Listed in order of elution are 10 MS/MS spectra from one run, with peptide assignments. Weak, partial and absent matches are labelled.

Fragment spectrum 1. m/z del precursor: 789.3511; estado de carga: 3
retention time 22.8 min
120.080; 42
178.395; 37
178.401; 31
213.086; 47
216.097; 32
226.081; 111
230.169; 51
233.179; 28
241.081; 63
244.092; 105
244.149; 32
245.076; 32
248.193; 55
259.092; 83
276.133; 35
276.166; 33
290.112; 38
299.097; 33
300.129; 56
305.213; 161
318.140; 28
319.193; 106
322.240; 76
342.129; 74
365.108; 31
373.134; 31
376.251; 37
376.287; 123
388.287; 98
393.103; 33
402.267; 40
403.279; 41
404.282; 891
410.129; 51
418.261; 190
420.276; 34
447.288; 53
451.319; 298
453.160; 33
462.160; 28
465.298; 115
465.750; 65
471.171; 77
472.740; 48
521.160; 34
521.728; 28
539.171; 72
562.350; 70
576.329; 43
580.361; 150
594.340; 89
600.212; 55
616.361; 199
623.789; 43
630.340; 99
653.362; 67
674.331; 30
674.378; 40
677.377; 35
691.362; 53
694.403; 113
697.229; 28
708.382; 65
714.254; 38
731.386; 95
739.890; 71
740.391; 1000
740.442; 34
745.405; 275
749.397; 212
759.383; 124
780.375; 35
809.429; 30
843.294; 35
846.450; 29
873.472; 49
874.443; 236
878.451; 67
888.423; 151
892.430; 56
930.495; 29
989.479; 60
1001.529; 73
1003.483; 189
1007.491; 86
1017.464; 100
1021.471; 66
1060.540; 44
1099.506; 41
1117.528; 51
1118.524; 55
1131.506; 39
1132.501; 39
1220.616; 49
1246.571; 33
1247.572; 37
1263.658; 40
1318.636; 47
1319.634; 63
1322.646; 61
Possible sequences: unassigned
Neutral mass: 2365.031 Da

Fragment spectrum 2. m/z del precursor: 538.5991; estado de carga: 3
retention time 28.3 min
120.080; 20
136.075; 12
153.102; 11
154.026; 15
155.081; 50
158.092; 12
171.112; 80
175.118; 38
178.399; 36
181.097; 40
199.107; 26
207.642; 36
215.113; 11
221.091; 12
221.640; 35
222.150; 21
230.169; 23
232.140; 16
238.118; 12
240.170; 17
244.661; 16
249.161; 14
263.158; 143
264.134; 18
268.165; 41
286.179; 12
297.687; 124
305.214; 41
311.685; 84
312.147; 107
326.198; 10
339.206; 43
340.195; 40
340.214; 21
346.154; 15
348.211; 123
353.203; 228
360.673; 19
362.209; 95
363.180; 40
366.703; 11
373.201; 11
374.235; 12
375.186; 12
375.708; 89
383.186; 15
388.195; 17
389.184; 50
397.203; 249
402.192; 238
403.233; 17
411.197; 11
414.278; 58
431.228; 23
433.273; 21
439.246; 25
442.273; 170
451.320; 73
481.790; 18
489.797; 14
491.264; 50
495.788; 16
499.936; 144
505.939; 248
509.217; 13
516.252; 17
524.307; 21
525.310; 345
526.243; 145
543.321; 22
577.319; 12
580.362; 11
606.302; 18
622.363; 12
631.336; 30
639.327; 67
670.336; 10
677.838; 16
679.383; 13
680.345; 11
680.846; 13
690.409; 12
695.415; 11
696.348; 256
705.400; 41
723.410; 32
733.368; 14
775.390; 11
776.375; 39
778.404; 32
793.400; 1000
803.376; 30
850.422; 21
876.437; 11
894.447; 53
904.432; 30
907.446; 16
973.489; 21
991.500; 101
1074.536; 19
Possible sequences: no reliable match
Neutral mass: 1612.775 Da

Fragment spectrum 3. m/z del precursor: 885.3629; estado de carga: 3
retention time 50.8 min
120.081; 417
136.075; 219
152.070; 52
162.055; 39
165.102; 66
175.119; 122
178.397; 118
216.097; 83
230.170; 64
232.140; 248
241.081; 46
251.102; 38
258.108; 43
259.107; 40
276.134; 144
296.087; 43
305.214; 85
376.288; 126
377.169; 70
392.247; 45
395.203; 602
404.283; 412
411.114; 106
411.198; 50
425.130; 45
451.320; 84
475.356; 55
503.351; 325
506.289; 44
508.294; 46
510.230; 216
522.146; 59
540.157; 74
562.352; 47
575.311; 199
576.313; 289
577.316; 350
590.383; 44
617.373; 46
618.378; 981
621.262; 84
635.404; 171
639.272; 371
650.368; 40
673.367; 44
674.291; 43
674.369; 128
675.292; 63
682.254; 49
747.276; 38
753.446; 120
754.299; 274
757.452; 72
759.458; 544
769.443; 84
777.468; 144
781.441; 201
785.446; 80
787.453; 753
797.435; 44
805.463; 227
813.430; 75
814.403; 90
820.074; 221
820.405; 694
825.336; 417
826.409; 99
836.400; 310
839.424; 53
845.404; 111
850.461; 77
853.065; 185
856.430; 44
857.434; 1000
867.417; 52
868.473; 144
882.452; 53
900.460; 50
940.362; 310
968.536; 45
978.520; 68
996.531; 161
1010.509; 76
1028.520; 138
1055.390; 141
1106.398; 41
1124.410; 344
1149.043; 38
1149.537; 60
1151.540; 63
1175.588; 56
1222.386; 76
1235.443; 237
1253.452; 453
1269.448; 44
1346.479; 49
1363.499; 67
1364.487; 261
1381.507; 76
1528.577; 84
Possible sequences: no confident match
Neutral mass: 2653.067 Da

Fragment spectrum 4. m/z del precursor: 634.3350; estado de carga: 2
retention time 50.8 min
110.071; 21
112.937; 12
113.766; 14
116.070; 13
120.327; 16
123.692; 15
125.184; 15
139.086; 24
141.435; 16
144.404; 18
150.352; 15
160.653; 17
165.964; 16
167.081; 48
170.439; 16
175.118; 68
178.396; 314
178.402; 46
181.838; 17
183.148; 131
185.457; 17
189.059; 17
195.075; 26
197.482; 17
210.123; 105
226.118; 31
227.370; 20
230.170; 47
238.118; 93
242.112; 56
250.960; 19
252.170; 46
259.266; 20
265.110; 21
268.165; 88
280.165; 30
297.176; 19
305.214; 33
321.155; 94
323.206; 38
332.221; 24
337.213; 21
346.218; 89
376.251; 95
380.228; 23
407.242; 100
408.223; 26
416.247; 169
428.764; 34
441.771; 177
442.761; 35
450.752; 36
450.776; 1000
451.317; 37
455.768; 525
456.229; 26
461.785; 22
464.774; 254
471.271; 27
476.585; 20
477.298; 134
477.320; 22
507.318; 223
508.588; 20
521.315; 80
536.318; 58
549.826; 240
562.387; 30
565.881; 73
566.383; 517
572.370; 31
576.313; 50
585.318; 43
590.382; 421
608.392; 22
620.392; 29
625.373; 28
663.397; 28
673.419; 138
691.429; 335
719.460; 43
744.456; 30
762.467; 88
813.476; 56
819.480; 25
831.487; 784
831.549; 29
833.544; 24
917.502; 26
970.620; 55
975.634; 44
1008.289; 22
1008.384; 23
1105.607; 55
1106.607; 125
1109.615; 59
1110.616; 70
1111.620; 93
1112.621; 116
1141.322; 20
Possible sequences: no confident match
Neutral mass: 1266.655 Da

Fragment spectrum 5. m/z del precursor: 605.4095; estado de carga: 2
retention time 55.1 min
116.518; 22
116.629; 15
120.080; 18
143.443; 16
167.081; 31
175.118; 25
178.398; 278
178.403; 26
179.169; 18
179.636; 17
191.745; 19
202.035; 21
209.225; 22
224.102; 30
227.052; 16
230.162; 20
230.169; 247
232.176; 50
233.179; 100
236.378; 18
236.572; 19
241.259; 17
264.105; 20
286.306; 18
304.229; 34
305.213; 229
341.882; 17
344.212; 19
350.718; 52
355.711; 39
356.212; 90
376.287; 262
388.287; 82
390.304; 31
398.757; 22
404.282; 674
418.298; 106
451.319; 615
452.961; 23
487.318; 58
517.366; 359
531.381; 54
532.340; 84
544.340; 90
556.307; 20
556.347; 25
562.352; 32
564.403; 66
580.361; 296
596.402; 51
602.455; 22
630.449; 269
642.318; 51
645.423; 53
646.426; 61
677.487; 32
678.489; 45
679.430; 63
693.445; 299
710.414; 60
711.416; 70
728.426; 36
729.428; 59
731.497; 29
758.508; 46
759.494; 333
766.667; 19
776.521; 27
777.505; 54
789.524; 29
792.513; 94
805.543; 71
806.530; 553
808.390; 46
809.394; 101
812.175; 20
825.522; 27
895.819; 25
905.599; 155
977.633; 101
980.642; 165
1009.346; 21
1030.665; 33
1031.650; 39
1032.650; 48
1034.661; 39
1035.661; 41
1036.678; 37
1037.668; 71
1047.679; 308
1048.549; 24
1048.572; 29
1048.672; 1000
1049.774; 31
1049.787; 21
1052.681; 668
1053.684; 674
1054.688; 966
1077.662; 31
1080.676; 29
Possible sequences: none found
Neutral mass: 1208.804 Da

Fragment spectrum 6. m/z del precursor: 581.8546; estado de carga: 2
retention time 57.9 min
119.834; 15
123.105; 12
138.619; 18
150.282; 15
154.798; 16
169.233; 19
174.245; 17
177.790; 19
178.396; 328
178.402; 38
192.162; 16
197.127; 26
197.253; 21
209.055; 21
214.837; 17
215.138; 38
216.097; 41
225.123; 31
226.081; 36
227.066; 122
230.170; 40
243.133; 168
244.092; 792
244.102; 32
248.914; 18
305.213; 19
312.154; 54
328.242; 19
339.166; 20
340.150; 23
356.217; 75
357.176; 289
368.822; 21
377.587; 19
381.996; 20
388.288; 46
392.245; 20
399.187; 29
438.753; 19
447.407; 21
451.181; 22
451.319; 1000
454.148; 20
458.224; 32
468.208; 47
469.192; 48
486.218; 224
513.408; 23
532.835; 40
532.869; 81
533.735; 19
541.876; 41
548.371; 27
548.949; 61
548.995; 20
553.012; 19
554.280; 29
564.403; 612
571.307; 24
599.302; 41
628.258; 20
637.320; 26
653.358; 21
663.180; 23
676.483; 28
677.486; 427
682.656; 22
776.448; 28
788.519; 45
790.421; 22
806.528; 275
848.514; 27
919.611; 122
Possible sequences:
  (+42.01)-ADSGLLLK(+304.21) - outside chance
Neutral mass: 1161.695 Da
Matched peaks: {"y1": 451.319, "y2": 564.403, "y3": 677.486, "b5": 486.218, "b6": 599.302, "b5-H2O": 468.208, "a5": 458.224, "a6": 571.307, "whole tag": 305.213}

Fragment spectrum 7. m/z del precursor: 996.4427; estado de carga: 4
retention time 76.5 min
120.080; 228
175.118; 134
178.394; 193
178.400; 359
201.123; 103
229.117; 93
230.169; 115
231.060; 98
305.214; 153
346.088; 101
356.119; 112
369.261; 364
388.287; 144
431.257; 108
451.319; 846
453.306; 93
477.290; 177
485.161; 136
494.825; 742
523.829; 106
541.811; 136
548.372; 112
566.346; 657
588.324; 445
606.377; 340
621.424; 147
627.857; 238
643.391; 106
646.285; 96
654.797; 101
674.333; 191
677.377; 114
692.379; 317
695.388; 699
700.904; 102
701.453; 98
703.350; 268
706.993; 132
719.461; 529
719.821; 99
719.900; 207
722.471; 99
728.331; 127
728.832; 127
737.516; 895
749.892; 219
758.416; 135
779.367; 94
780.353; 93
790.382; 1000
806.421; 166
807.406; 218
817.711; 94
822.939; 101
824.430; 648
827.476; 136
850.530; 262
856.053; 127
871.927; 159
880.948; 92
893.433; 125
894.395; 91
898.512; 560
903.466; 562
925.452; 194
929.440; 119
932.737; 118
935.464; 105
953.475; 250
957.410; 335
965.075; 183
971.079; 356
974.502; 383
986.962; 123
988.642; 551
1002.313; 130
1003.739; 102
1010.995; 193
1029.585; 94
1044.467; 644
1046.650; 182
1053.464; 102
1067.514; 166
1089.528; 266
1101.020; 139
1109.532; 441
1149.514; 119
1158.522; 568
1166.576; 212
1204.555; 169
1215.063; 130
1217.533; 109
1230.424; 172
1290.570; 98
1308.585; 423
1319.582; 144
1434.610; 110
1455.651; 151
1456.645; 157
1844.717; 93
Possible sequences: not identified
Neutral mass: 3981.742 Da

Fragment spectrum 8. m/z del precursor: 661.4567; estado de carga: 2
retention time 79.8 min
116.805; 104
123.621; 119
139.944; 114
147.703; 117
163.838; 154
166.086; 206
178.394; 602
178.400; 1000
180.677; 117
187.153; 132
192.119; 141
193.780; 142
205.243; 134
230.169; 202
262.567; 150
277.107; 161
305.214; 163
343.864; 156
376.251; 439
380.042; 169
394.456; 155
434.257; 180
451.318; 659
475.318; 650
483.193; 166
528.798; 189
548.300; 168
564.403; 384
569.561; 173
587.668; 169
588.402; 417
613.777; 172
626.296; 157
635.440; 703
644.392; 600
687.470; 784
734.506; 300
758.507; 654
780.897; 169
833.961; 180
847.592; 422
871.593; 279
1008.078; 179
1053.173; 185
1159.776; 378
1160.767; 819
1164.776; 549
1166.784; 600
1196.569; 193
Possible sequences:
  (+304.21)-AVLVALK(+304.21) - probable
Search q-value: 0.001
Neutral mass: 1320.899 Da
Matched peaks: {"y1": 451.318, "y2": 564.403, "y3": 635.440, "y4": 734.506, "y5": 847.592, "b1": 376.251, "b2": 475.318, "b3": 588.402, "b4": 687.470, "b5": 758.507, "b6": 871.593, "whole tag": 305.214}

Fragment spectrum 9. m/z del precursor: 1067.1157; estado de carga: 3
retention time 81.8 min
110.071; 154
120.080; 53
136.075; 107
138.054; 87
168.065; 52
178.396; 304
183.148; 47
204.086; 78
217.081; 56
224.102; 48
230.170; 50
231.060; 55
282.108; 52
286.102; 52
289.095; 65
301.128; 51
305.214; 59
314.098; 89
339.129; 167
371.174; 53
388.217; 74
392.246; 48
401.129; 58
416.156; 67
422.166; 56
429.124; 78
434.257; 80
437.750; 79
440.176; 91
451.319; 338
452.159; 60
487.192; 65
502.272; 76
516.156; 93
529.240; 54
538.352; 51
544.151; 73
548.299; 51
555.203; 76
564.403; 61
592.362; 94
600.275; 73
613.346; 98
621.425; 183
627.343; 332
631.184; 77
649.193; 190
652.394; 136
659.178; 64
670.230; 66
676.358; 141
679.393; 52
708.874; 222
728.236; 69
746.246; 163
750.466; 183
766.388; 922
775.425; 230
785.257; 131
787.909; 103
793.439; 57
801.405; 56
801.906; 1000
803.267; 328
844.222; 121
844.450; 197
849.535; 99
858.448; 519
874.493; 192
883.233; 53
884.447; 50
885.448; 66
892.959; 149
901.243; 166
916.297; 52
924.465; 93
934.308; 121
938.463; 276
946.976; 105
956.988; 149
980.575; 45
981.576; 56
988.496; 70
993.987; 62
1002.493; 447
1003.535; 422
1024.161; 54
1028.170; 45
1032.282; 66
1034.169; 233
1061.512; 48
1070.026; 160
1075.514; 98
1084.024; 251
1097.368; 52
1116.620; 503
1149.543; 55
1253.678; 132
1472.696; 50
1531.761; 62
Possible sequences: unidentified
Neutral mass: 3198.325 Da

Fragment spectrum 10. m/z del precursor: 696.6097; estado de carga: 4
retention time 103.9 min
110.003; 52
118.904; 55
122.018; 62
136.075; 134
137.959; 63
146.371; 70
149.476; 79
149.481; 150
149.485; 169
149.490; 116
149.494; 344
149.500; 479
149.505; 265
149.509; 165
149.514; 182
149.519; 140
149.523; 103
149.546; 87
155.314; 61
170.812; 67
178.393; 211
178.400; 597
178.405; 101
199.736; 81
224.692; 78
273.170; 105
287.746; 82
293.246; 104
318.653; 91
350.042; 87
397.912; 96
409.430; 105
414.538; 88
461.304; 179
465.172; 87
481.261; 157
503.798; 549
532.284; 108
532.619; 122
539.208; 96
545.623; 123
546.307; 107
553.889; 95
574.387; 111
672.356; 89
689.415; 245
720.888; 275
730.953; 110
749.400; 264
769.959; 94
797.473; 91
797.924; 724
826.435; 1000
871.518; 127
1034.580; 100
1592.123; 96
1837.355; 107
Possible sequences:
  (+304.21)-GVLDLS(+79.97)YGPGPSLRPQNVTSWR - probable
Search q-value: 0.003
Neutral mass: 2782.410 Da
Matched peaks: {"y11++": 672.356, "y12++": 720.888, "y13++": 749.400, "y14++": 797.924, "y14+++": 532.284, "y15++": 826.435, "b2": 461.304, "b3": 574.387, "b4": 689.415, "b6-H3PO4": 871.518, "b7-H3PO4": 1034.580, "immonium Y": 136.075, "y14+++ 13C": 532.619}

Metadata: Taxon: Homo sapiens. The study examines the dependency of acute leukemia cells on noncanonical PI3Kγ signaling, including PAK1 as a substrate, and the effects of the PI3Kγ inhibitor eganelisib. These runs are two injections of one TMTpro-18plex multiplexed phosphopeptide-enriched sample, so the conditions are mixed within each run. Sample conditions: extract: phosphopeptide enrichment (Fe-NTA). The peptides result from digestion with trypsin. Which instrument and fragmentation? Orbitrap Fusion Lumos and HCD.